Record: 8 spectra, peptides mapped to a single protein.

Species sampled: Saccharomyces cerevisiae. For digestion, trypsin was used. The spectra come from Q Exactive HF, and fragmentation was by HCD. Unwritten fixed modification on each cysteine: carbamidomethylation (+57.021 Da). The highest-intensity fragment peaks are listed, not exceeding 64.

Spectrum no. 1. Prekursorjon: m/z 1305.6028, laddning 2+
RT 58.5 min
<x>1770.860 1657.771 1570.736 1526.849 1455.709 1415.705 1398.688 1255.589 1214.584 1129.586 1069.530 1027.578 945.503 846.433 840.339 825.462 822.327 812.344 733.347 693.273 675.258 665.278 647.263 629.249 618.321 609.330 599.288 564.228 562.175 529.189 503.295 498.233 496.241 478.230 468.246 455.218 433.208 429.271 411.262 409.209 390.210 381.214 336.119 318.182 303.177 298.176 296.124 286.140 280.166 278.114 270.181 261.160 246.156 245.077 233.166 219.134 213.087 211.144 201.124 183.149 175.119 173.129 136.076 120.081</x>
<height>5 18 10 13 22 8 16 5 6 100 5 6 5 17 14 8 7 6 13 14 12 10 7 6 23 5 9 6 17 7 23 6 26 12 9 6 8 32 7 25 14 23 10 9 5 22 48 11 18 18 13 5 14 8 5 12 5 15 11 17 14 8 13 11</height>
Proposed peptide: EDYDGLFISN(deam)GPGDPSVLDDLSQR
Confidence: very likely
Assigned peaks: 175.12 (y1 +R); 303.18 (y2 +Q); 390.21 (y3 +S); 503.30 (y4 +L); 618.32 (y5 +D); 733.35 (y6 +D); 846.43 (y7 +L); 945.50 (y8 +V); 1129.59 (y10 +PS); 1398.69 (y13 +PGD); 1455.71 (y14 +G); 1570.74 (y15 +N(deam)); 1657.77 (y16 +S); 1770.86 (y17 +I); 245.08 (b2 +ED); 693.27 (b6); 840.34 (b7 +F); 562.18 (b5-H2O); 675.26 (b6-H2O); 822.33 (b7-H2O); 665.28 (a6); 812.34 (a7); 173.13 (int IS-CO); 201.12 (int IS); 213.09 (int DP); 233.17 (int LF-CO); 261.16 (int LF); 286.14 (int DGL); 318.18 (int GLF); 336.12 (int YDG); 433.21 (int DGLF); 120.08 (imm. F); 136.08 (imm. Y)

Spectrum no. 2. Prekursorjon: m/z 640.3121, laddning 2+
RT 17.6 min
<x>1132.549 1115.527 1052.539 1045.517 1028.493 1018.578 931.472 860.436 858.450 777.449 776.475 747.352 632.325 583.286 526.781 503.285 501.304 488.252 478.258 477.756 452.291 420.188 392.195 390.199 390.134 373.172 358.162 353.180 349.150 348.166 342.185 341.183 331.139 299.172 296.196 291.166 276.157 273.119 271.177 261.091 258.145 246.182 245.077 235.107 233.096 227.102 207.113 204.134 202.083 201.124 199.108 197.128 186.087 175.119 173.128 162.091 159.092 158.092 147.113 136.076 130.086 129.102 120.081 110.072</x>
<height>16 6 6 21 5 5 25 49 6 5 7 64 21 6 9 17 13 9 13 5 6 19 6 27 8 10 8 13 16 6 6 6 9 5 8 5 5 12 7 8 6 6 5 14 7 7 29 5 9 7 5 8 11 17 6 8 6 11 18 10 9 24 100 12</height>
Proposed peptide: FSNAIDEINEK
Confidence: near certain
Assigned peaks: 147.11 (y1 +K); 276.16 (y2 +E); 390.20 (y3 +N); 503.29 (y4 +I); 632.33 (y5 +E); 747.35 (y6 +D); 860.44 (y7 +I); 931.47 (y8 +A); 1045.52 (y9 +N); 1132.55 (y10 +S); 235.11 (b2 +FS); 349.15 (b3 +N); 420.19 (b4 +A); 129.10 (y1-H2O); 130.09 (y1-NH3); 258.15 (y2-H2O); 373.17 (y3-NH3); 1028.49 (y9-NH3); 1115.53 (y10-NH3); 331.14 (b3-H2O); 207.11 (a2); 392.20 (a4); 158.09 (int NA-CO); 186.09 (int NA); 202.08 (int SN); 245.08 (int DE); 273.12 (int SNA); 299.17 (int NAI); 358.16 (int IDE); 120.08 (imm. F)

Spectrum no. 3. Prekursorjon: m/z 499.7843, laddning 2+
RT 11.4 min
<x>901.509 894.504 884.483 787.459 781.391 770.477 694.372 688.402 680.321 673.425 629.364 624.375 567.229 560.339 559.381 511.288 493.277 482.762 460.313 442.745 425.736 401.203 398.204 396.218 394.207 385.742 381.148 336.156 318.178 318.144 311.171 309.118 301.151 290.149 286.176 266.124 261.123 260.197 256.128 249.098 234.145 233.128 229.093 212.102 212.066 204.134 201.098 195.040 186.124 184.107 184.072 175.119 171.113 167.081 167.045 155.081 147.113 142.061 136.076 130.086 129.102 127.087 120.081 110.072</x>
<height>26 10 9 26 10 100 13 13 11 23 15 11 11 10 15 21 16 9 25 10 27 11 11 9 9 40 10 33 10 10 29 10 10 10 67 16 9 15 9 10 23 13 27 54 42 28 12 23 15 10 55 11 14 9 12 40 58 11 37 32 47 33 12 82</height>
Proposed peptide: PNVQNLVSK
Confidence: near certain
Assigned peaks: 147.11 (y1 +K); 234.15 (y2 +S); 560.34 (y5 +NLV); 688.40 (y6 +Q); 787.46 (y7 +V); 901.51 (y8 +N); 212.10 (b2 +PN); 311.17 (b3 +V); 129.10 (y1-H2O); 130.09 (y1-NH3); 884.48 (y8-NH3); 442.75 (y8-NH3++); 184.11 (a2)

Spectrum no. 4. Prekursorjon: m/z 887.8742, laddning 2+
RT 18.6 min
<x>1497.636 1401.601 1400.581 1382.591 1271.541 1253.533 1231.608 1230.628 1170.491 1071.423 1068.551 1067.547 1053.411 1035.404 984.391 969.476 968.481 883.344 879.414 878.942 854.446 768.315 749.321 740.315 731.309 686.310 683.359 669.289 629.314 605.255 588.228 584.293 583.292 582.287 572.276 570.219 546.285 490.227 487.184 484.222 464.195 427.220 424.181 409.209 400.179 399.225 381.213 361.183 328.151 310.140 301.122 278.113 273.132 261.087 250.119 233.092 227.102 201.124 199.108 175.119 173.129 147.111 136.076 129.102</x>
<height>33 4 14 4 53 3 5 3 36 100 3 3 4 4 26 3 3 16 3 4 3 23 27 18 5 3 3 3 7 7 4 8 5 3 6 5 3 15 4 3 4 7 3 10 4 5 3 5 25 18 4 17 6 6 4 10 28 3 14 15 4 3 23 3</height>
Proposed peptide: YNPETVSTDYDEADR
Confidence: near certain
Assigned peaks: 175.12 (y1 +R); 361.18 (y3 +AD); 490.23 (y4 +E); 768.32 (y6 +YD); 883.34 (y7 +D); 984.39 (y8 +T); 1071.42 (y9 +S); 1271.54 (y11 +TV); 1400.58 (y12 +E); 1497.64 (y13 +P); 749.32 (y13++); 278.11 (b2 +YN); 605.26 (b5 +PET); 1170.49 (b10); 1053.41 (y9-H2O); 1253.53 (y11-H2O); 740.32 (y13-H2O++); 261.09 (b2-NH3); 487.18 (b4-NH3); 588.23 (b5-NH3); 686.31 (b6-H2O); 250.12 (a2); 173.13 (int TV-CO); 199.11 (int PE-CO); 201.12 (int TV); 227.10 (int PE); 310.14 (int PET-H2O); 328.15 (int PET); 427.22 (int PETV); 136.08 (imm. Y)

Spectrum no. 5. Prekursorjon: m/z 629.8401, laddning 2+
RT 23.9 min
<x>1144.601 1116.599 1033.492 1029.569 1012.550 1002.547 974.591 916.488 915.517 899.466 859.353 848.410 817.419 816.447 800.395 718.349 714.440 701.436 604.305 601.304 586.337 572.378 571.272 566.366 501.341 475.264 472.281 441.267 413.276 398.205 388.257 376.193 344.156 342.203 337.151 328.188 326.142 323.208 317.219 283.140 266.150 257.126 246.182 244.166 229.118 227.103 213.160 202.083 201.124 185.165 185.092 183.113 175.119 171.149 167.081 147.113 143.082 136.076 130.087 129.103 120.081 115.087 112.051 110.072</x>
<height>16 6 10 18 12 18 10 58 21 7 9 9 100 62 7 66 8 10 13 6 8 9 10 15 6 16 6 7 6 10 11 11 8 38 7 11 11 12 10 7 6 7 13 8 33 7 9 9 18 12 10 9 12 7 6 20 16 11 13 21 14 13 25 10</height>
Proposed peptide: AANSVDEALAAVK
Confidence: very likely
Assigned peaks: 147.11 (y1 +K); 246.18 (y2 +V); 317.22 (y3 +A); 388.26 (y4 +A); 501.34 (y5 +L); 572.38 (y6 +A); 816.45 (y8 +DE); 915.52 (y9 +V); 1002.55 (y10 +S); 1116.60 (y11 +N); 143.08 (b2 +AA); 257.13 (b3 +N); 344.16 (b4 +S); 129.10 (y1-H2O); 130.09 (y1-NH3); 115.09 (a2)

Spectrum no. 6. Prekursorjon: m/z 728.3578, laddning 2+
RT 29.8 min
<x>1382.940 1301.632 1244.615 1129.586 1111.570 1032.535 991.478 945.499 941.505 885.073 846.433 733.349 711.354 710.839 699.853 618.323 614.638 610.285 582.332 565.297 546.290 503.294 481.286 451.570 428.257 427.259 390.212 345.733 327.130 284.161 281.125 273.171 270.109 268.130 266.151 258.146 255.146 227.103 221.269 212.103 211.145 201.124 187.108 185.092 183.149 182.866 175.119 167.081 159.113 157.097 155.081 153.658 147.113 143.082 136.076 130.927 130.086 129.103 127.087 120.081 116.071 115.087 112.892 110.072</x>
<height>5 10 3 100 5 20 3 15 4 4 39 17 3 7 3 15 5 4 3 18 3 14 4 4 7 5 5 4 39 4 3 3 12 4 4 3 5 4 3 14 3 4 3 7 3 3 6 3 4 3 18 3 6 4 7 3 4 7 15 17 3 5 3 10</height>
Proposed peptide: GPGDPSVLDDLSQR
Confidence: near certain
Assigned peaks: 175.12 (y1 +R); 390.21 (y3 +SQ); 503.29 (y4 +L); 618.32 (y5 +D); 733.35 (y6 +D); 846.43 (y7 +L); 945.50 (y8 +V); 1032.54 (y9 +S); 1129.59 (y10 +P); 565.30 (y10++); 1244.62 (y11 +D); 1301.63 (y12 +G); 699.85 (y13++ +P); 155.08 (b2 +GP); 212.10 (b3 +G); 327.13 (b4 +D); 610.29 (b7 +PSV); 1111.57 (y10-H2O); 127.09 (a2); 157.10 (int PS-CO); 159.11 (int SV-CO); 167.08 (int PS-H2O); 185.09 (int PS); 187.11 (int SV); 201.12 (int LS); 266.15 (int PSV-H2O); 270.11 (int PGD); 284.16 (int PSV)

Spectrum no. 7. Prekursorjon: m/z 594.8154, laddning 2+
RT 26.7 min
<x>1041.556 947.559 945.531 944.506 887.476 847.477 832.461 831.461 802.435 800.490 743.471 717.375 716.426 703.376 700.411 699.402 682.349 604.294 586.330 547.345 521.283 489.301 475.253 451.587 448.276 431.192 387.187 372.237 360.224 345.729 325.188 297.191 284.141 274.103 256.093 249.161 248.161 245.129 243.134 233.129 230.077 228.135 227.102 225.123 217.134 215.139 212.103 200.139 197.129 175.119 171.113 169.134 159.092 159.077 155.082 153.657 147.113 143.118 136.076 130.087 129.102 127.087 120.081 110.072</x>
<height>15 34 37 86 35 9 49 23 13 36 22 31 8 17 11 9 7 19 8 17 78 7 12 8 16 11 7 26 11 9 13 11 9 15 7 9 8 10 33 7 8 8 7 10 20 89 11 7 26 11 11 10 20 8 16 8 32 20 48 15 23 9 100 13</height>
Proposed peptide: FPGGLLEDNVK
Confidence: near certain
Assigned peaks: 147.11 (y1 +K); 360.22 (y3 +NV); 475.25 (y4 +D); 604.29 (y5 +E); 717.38 (y6 +L); 887.48 (y8 +GL); 944.51 (y9 +G); 1041.56 (y10 +P); 521.28 (y10++); 245.13 (b2 +FP); 129.10 (y1-H2O); 130.09 (y1-NH3); 284.14 (b3-H2O); 217.13 (a2); 212.10 (int PGG); 228.14 (int GGL); 325.19 (int PGGL); 120.08 (imm. F)

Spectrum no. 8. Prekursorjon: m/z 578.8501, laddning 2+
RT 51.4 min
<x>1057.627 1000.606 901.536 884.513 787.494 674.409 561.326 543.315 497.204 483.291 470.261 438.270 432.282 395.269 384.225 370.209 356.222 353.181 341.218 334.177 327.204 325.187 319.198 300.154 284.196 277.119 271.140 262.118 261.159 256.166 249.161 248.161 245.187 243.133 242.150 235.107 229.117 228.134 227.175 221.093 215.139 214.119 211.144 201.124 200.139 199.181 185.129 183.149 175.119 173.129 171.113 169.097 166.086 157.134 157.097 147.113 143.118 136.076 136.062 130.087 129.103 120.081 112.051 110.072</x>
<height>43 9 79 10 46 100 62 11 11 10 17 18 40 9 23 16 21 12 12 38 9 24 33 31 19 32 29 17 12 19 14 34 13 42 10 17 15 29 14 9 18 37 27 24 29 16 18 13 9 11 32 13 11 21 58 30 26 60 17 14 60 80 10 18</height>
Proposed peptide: VGVNLIELATK
Confidence: near certain
Assigned peaks: 147.11 (y1 +K); 248.16 (y2 +T); 319.20 (y3 +A); 432.28 (y4 +L); 561.33 (y5 +E); 674.41 (y6 +I); 787.49 (y7 +L); 901.54 (y8 +N); 1000.61 (y9 +V); 1057.63 (y10 +G); 157.10 (b2 +VG); 256.17 (b3 +V); 370.21 (b4 +N); 483.29 (b5 +L); 130.09 (y1-NH3); 543.32 (y5-H2O); 884.51 (y8-NH3); 353.18 (b4-NH3); 129.10 (a2); 157.13 (int LA-CO); 185.13 (int LA); 199.18 (int LI-CO); 200.14 (int NL-CO); 214.12 (int VN); 215.14 (int IE-CO); 227.18 (int LI); 228.13 (int NL); 243.13 (int IE); 271.14 (int GVN); 327.20 (int VNL); 341.22 (int NLI); 384.23 (int GVNL); 470.26 (int NLIE)

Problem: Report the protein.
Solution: Multifunctional protein URA2 (URA2, P07259).